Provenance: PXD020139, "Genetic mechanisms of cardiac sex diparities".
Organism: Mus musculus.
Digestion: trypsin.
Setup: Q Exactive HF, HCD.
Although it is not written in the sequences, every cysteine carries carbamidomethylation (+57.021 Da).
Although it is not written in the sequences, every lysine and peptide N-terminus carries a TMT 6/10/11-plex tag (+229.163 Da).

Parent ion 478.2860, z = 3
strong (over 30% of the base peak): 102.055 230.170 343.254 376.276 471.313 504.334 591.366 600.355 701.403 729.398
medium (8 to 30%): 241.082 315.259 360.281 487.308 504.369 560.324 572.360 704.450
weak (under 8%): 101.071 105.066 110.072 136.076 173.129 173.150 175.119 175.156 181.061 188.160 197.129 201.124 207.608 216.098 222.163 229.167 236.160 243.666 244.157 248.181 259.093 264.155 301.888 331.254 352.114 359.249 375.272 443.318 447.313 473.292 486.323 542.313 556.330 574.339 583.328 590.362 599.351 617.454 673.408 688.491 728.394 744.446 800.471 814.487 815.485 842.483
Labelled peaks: imm Q at 101.071; imm E at 102.055; internal IS-CO at 173.129; internal IS at 201.124; internal SQ at 216.098; whole tag at 230.170; internal EE-H2O at 241.082; y2-NH3^2+ at 244.157; internal EE at 259.093; a1 at 315.259; b1 at 343.254; y1-NH3 at 359.249; y1 at 376.276; a2 at 443.318; b2 at 471.313; y2-H2O at 486.323; y2-NH3 at 487.308; y2 at 504.334; a3 at 572.360; y3-NH3 at 574.339; b3-NH3 at 583.328; y3 at 591.366; b3 at 600.355; a4 at 701.403; y4 at 704.450; b4 at 729.398; a5 at 814.487; y5-H2O at 815.485; b5 at 842.483
Proposed peptide: IQEEISQK 99%
Chemical formula: C57[13C]8H111N13[15N]2O20; Precursor error: +1.6 ppm; Species: Mus musculus; Precursor neutral mass: 1431.836 Da